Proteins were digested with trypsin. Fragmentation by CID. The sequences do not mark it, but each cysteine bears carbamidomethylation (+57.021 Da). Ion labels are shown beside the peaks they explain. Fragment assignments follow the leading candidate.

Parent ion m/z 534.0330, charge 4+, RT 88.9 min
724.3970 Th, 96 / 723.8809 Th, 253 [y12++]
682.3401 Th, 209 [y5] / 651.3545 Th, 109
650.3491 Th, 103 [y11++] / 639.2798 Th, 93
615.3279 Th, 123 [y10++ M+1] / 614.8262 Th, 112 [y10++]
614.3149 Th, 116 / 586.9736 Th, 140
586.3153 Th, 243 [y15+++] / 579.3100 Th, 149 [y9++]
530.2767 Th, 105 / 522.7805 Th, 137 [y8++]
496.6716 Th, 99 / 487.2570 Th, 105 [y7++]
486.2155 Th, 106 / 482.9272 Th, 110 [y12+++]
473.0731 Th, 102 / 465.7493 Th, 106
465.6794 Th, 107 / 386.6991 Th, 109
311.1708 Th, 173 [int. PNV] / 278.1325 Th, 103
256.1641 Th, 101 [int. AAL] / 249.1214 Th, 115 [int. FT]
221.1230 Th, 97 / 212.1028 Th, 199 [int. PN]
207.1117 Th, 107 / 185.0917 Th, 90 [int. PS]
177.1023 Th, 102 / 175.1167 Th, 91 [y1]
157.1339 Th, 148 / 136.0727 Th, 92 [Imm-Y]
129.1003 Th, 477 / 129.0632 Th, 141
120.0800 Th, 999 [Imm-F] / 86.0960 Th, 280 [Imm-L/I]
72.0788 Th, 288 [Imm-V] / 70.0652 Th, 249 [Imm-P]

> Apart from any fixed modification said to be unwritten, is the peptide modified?
Nope.

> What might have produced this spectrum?
AGFTPNVFAALAYKPSHWR, 0.99